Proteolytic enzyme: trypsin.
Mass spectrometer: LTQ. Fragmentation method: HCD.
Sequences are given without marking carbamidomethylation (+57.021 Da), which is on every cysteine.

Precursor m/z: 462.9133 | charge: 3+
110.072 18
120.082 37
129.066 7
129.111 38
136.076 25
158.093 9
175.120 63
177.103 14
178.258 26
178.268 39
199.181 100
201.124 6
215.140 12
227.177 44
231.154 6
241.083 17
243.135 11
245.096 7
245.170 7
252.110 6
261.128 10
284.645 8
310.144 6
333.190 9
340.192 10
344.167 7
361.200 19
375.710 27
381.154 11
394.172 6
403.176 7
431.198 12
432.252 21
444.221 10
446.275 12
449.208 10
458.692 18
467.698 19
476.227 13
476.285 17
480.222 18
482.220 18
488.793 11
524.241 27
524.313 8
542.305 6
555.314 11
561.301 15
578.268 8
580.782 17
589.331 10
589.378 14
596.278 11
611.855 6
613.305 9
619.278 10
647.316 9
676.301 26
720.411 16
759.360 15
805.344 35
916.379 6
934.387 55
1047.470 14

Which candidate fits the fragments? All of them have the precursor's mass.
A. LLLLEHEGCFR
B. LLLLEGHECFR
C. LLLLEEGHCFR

C - LLLLEEGHCFR. Matched b and y ions: 10 for A, 10 for B and 13 for C.

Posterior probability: 0.99
Peak labels: 175.120 [y1], 482.220 [y3], 619.278 [y4], 310.144 [y4(2+)], 676.301 [y5], 805.344 [y6], 403.176 [y6(2+)], 934.387 [y7], 467.698 [y7(2+)], 1047.470 [y8], 524.241 [y8(2+)], 580.782 [y9(2+)], 227.177 [b2], 158.093 [y1-NH3], 394.172 [y6-H2O(2+)], 916.379 [y7-H2O], 458.692 [y7-H2O(2+)], 199.181 [a2], 215.140 [LE-CO internal], 243.135 [LE internal], 110.072 [imm. H], 120.082 [imm. F]